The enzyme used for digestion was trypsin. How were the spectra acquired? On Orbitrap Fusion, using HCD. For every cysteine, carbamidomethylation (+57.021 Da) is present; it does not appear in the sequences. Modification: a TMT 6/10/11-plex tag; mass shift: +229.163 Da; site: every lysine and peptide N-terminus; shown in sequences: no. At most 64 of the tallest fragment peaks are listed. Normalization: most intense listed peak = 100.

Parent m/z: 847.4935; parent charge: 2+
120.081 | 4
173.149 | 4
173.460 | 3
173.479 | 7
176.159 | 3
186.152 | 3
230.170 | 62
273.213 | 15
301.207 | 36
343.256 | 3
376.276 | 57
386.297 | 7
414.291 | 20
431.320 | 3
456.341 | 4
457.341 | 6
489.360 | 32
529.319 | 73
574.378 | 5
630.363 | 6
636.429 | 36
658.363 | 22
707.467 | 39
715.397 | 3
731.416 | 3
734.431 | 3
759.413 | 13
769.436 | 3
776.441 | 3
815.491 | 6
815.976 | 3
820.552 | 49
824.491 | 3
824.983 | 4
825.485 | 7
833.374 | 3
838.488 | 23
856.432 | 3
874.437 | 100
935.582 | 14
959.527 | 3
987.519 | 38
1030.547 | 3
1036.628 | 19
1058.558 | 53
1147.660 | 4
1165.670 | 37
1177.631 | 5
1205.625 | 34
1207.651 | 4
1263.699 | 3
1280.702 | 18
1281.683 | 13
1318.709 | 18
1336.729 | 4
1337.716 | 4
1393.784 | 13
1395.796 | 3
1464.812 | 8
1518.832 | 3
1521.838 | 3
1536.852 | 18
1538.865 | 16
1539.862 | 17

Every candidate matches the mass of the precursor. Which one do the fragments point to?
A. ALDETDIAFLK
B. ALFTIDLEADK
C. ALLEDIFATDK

The answer is ALDETDIAFLK, option A. Matches among the b and y ions: 20 for A, 6 for B and 6 for C.

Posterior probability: 99%
Identified fragments:
120.081 → immonium F
230.170 → cleaved tag
273.213 → a1
301.207 → b1
376.276 → y1
386.297 → a2
414.291 → b2
489.360 → y2
529.319 → b3
630.363 → a4
636.429 → y3
658.363 → b4
707.467 → y4
731.416 → a5
759.413 → b5
820.552 → y5
838.488 → p-H2O++
856.432 → b6-H2O
874.437 → b6
935.582 → y6
959.527 → a7
987.519 → b7
1036.628 → y7
1058.558 → b8
1147.660 → y8-H2O
1165.670 → y8
1177.631 → a9
1205.625 → b9
1280.702 → y9
1318.709 → b10
1393.784 → y10